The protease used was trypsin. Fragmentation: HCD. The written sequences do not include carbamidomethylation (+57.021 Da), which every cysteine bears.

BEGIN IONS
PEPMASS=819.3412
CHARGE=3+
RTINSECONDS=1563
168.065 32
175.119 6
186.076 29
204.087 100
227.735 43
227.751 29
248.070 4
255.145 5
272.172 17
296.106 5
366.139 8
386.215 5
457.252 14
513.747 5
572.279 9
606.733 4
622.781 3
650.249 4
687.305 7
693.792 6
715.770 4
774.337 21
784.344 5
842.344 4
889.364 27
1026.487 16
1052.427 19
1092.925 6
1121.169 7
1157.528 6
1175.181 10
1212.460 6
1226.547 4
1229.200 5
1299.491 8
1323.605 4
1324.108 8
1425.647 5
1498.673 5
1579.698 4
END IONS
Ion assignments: {"175.119": "y1", "272.172": "y2", "386.215": "y3", "457.252": "y4", "572.279": "y5", "687.305": "y6", "774.337": "y7", "889.364": "y8", "1052.427": "y9", "1212.460": "y10", "606.733": "y10²⁺", "1299.491": "y11", "650.249": "y11²⁺", "715.770": "y12²⁺", "1026.487": "b10", "513.747": "b10²⁺", "1157.528": "b11", "622.781": "b12²⁺", "1092.925": "b20²⁺", "255.145": "y2-NH3", "1226.547": "b12-H2O", "693.792": "b13-H2O²⁺", "248.070": "internal SC"}
Hits:
1. GSQVTHSSLEMSCYDSDDANPR 99%
Elemental formula: C97H150N30O41S2
Precursor mass error: +0.1 ppm
Explained intensity: 40%
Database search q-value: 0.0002
Residues whose order the peaks leave open: G1-E10